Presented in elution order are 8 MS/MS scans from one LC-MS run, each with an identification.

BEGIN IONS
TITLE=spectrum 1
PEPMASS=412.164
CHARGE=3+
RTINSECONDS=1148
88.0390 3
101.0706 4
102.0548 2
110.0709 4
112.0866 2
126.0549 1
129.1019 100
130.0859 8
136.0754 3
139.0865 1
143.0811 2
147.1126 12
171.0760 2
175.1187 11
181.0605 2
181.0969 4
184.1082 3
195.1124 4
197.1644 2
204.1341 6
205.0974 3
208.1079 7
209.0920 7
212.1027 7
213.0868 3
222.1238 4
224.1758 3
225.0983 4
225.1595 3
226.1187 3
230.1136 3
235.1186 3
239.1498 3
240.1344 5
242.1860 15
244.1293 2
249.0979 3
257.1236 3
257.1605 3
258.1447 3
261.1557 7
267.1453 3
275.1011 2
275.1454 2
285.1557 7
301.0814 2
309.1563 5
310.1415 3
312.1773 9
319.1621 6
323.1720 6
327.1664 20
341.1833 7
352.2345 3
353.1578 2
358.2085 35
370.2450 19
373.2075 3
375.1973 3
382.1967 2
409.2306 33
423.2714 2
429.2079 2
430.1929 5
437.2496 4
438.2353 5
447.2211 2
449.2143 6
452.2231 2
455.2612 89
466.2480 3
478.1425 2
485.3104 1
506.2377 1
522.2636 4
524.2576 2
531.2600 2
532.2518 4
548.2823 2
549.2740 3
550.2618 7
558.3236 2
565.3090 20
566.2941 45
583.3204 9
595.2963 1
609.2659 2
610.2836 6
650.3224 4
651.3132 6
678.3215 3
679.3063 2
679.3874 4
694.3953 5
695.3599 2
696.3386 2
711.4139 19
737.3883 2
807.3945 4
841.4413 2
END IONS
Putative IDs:
1) NM(ox)M(ox)C(cam)AADPHR	very likely, 90%
Intensity explained: 9% | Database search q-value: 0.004 | Residues whose order the peaks leave open: N1-A5
Peak assignments: 175.12: y1; 312.18: y2; 409.23: y3; 524.26: y4; 595.30: y5; 88.04: immonium D; 110.07: immonium H; 112.09: immonium R-NH3
Probably co-isolated: LKQPPNK [z=2] - 147.11: y1; 242.19: b2; 261.16: y2; 358.21: y3; 370.25: b3; 455.26: y4; 583.32: y5; 711.41: y6

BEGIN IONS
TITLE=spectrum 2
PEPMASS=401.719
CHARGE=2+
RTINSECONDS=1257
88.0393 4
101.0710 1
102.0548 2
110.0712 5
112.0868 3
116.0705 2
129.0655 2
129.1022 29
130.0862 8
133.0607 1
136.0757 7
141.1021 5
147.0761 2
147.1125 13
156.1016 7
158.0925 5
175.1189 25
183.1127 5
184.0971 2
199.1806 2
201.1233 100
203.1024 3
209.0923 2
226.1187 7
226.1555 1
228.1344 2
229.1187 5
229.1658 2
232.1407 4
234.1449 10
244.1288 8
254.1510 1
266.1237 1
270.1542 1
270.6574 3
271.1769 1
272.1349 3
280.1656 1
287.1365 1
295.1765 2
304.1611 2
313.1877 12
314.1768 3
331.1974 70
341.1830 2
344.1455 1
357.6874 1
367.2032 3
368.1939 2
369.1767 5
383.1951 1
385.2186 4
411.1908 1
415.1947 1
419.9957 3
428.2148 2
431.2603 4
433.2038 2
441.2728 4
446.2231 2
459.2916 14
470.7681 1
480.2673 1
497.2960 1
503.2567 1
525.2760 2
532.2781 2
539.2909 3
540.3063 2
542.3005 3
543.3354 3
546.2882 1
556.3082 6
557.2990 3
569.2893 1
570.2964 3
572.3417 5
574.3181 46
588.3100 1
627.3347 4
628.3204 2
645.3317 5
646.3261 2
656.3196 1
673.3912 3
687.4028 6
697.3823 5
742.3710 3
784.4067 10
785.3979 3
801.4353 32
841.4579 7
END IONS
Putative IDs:
1) DIDKPSK	near certain, 99%
Intensity explained: 57% | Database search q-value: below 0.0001 | Residues whose order the peaks leave open: none
Peak assignments: 147.11: y1; 234.14: y2; 331.20: y3; 459.29: y4; 574.32: y5; 687.40: y6; 229.12: b2; 344.15: b3; 569.29: b5; 656.32: b6; 129.10: y1-H2O; 130.09: y1-NH3; 313.19: y3-H2O; 556.31: y5-H2O; 88.04: a1; 201.12: a2; 226.16: int. KP; 244.13: int. DK; 341.18: int. DKP; 428.21: int. DKPS

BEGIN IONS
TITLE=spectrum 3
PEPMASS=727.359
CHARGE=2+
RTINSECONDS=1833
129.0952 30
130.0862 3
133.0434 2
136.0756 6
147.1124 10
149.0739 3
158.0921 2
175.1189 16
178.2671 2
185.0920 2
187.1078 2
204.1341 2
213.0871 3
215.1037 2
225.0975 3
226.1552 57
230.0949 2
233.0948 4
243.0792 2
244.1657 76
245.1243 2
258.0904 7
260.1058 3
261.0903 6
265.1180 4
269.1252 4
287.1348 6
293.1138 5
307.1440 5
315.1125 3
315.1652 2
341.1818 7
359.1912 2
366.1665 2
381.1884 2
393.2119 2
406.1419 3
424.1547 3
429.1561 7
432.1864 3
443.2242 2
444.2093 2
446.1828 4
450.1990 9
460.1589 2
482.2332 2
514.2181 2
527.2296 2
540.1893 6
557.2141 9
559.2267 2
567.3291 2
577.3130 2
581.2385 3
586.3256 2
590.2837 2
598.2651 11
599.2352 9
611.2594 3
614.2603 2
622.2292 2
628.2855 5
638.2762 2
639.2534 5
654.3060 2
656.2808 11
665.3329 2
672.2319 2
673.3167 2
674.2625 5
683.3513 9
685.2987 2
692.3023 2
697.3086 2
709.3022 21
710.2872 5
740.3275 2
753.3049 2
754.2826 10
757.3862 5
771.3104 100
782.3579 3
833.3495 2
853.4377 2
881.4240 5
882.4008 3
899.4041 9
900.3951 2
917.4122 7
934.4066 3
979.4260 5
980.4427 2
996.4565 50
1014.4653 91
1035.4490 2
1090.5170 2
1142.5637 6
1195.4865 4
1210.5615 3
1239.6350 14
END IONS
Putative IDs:
1) VDPKPC(cam)GNQVDPK	near certain, 99%
Intensity explained: 50% | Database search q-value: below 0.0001 | Residues whose order the peaks leave open: V1-D2, G7-N8
Peak assignments: 147.11: y1; 244.17: y2; 359.19: y3; 586.33: y5; 757.39: y7; 917.41: y8; 1014.47: y9; 1142.56: y10; 1239.64: y11; 215.10: b2; 996.46: b9; 1210.56: b11; 654.31: b12²⁺; 130.09: y1-NH3; 226.16: y2-H2O; 341.18: y3-H2O; 899.40: y8-H2O; 900.40: y8-NH3; 450.20: y8-H2O²⁺; 979.43: b9-NH3; 187.11: a2; 315.11: int. PC(cam)G; 429.16: int. PC(cam)GN; 460.16: int. C(cam)GNQ; 557.21: int. PC(cam)GNQ; 656.28: int. PC(cam)GNQV; 133.04: immonium C(cam)

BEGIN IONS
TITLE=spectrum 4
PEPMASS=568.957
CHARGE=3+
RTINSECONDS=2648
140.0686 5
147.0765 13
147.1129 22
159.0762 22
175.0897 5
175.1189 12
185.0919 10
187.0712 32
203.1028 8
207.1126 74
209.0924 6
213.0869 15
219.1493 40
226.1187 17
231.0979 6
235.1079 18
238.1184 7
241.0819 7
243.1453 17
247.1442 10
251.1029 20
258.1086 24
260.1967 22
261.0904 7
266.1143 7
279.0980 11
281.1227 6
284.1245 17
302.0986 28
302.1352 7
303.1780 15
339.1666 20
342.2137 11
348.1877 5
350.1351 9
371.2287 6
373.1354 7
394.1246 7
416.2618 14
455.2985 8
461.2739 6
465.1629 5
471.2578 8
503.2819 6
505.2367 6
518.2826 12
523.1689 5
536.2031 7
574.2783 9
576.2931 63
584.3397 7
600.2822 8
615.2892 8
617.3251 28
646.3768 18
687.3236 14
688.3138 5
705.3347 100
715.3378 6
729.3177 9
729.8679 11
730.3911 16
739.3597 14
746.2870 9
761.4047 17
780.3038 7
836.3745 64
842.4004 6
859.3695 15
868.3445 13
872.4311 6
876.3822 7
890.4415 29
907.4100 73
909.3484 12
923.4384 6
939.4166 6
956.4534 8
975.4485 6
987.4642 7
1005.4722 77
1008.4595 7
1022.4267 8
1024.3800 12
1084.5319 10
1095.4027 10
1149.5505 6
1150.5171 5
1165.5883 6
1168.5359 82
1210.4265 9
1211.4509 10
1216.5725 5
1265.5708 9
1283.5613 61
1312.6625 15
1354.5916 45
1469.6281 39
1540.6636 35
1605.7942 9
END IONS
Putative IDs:
1) VFNKDQNEINKVEQ	very likely, 90%
Intensity explained: 12% | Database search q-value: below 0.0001 | Residues whose order the peaks leave open: N3-K4, D5-E8, K11-E13
Peak assignments: 147.08: y1; 503.28: y4; 617.33: y5; 1216.57: y10; 729.87: y12²⁺; 1605.79: y13; 247.14: b2; 975.45: b8; 258.11: y2-H2O; 956.45: y8-NH3; 1084.53: y9-NH3; 600.28: y10-NH3²⁺; 715.34: b6-NH3; 1312.66: b11-H2O; 219.15: a2
Probably co-isolated: YADADYDEDKEEIK [z=3] - 147.11: y1; 235.11: b2; 260.20: y2; 350.14: b3; 518.28: y4; 646.38: y5; 761.40: y6; 890.44: y7; 1005.47: y8; 1168.54: y9; 1283.56: y10; 1469.63: y12; 1540.66: y13

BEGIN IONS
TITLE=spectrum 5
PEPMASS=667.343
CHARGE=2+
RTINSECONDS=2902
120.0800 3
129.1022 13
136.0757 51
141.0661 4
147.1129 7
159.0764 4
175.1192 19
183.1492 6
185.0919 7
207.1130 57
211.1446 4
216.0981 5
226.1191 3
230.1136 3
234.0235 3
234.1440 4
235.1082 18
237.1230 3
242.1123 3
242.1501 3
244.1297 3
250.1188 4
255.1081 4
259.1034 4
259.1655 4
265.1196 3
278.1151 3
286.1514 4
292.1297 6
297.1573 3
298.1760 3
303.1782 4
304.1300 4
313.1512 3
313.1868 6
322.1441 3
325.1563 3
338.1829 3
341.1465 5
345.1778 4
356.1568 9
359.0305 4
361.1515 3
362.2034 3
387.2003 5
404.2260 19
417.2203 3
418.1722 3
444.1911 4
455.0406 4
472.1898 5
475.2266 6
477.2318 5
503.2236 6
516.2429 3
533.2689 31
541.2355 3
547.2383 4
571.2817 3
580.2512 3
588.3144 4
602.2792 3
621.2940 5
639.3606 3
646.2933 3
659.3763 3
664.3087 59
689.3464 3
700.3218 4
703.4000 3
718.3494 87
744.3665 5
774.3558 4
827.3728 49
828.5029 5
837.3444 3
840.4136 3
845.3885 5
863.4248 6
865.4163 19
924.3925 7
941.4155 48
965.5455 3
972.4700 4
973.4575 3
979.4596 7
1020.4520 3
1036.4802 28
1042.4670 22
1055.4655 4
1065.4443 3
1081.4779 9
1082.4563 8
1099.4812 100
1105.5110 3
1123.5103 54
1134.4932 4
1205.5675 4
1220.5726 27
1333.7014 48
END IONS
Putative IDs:
1) KDNLC(cam)LIDQSK	very likely, 90%
Intensity explained: 6% | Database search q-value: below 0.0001 | Residues whose order the peaks leave open: N3-L4
Peak assignments: 147.11: y1; 234.14: y2; 362.20: y3; 477.23: y4; 703.40: y6; 863.42: y7; 1205.57: y10; 244.13: b2; 744.37: b6; 972.47: b8; 129.10: y1-H2O; 345.18: y3-NH3; 226.12: b2-H2O; 341.15: b3-NH3; 840.41: b7-NH3
Probably co-isolated: AYGTNYMETQR [z=2] - 175.12: y1; 235.11: b2; 292.13: b3; 303.18: y2; 404.23: y3; 533.27: y4; 664.31: y5; 827.37: y6; 941.42: y7; 1042.47: y8; 1099.48: y9

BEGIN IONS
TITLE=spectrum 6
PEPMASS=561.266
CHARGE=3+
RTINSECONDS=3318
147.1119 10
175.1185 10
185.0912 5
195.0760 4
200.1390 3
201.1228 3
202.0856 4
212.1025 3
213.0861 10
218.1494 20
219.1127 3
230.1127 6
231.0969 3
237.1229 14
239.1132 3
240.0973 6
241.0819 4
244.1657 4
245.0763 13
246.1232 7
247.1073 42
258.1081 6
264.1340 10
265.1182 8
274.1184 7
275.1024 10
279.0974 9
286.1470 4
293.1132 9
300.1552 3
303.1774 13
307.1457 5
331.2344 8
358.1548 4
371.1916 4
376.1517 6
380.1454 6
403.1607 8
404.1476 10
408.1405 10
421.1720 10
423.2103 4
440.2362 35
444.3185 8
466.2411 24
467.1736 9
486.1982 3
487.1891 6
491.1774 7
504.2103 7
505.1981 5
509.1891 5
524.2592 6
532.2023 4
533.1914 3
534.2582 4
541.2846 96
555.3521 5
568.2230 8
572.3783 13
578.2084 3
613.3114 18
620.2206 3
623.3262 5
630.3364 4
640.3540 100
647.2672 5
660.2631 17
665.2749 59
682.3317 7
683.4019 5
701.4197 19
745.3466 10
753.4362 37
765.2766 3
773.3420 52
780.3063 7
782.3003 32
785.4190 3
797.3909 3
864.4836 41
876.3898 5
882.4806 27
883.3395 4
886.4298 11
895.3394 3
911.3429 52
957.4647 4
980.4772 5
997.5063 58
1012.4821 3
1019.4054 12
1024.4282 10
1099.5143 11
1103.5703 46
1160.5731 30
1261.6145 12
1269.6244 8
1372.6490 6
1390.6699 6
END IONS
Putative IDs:
1) QYETYDEIVTHQR	near certain, 99%
Intensity explained: 58% | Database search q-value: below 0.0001 | Residues whose order the peaks leave open: Q1-Y2
Peak assignments: 175.12: y1; 303.18: y2; 440.24: y3; 541.28: y4; 640.35: y5; 753.44: y6; 882.48: y7; 997.51: y8; 1160.57: y9; 1261.61: y10; 1390.67: y11; 421.17: b3; 423.21: y3-NH3; 524.26: y4-NH3; 623.33: y5-NH3; 980.48: y8-NH3; 1372.65: y11-H2O; 274.12: b2-H2O; 275.10: b2-NH3; 403.16: b3-H2O; 404.15: b3-NH3; 504.21: b4-H2O; 505.20: b4-NH3; 782.30: b6-H2O; 911.34: b7-H2O; 1024.43: b8-H2O; 264.13: a2; 201.12: int. VT; 213.09: int. ET-H2O; 231.10: int. ET; 237.12: int. TY-CO; 239.11: int. TH; 245.08: int. DE; 247.11: int. TY-H2O; 265.12: int. TY; 279.10: int. YD; 293.11: int. YE; 380.15: int. TYD; 408.14: int. YDE; 466.24: int. VTHQ; 509.19: int. ETYD
Probably co-isolated: QEYEQLIAK [z=2] - 147.11: y1; 218.15: y2; 258.11: b2; 331.23: y3; 444.32: y4; 572.38: y5; 701.42: y6; 864.48: y7

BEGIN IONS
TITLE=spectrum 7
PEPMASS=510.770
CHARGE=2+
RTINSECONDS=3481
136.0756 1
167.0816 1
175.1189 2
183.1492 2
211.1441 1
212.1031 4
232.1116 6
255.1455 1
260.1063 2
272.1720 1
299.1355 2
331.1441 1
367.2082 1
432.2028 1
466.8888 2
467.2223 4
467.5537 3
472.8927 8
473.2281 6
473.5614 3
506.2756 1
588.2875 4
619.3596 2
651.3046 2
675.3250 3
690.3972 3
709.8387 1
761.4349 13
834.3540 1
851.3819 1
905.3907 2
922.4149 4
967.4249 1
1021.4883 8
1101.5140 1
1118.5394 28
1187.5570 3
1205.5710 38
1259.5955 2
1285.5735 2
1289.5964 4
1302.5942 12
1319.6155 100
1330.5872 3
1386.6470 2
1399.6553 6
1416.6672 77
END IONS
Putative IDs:
1) C(cam)VAAIMVTR	very likely, 90%
Intensity explained: 8% | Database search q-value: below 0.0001 | Residues whose order the peaks leave open: C1-V2, M6-T8
Peak assignments: 175.12: y1; 506.28: y4; 619.36: y5; 690.40: y6; 761.43: y7; 260.11: b2; 331.14: b3; 232.11: a2

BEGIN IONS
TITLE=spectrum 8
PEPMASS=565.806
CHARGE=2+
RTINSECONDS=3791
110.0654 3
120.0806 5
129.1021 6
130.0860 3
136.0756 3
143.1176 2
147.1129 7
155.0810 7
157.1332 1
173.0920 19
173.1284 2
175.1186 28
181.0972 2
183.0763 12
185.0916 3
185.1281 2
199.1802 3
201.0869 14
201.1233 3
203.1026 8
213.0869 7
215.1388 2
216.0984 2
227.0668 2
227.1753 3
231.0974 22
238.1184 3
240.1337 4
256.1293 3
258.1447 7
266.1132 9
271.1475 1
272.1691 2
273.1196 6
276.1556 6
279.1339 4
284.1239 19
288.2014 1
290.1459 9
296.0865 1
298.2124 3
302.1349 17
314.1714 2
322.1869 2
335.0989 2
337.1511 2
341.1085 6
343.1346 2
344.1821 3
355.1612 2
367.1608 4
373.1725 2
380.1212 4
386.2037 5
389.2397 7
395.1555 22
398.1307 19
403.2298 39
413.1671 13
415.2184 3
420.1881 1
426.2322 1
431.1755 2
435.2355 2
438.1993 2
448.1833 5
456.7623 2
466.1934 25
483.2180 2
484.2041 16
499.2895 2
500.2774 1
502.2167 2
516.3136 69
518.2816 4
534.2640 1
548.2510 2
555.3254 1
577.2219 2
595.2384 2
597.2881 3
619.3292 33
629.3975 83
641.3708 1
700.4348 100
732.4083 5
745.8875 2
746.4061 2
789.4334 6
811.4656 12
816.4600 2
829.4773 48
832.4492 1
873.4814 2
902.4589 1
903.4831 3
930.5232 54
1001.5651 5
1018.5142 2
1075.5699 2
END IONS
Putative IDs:
1) EATEALIIDR	near certain, 99%
Intensity explained: 69% | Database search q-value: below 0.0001 | Residues whose order the peaks leave open: none
Peak assignments: 175.12: y1; 290.15: y2; 403.23: y3; 516.31: y4; 629.40: y5; 700.43: y6; 829.48: y7; 930.52: y8; 1001.57: y9; 201.09: b2; 302.13: b3; 431.18: b4; 502.22: b5; 273.12: y2-NH3; 386.20: y3-NH3; 499.29: y4-NH3; 811.47: y7-H2O; 456.76: y8-H2O²⁺; 183.08: b2-H2O; 284.12: b3-H2O; 413.17: b4-H2O; 484.20: b5-H2O; 597.29: b6-H2O; 173.09: a2; 157.13: int. AL-CO; 185.13: int. AL; 199.18: int. LI-CO; 203.10: int. TE-CO; 213.09: int. TE-H2O; 227.18: int. LI; 231.10: int. TE; 298.21: int. ALI; 314.17: int. EAL; 373.17: int. ATEA; 415.22: int. TEAL

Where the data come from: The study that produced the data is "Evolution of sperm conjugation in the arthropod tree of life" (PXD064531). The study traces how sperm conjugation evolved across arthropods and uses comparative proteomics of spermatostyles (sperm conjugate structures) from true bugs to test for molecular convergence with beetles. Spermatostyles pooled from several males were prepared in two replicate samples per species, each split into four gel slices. The sample: organism: Cuerna striata; material: spermatostyles (pooled from several males); extract: SDS-PAGE gel slice, in-gel tryptic digest; fraction: gel slice 2. Digested with trypsin. For these measurements the instrument was Orbitrap Fusion Lumos.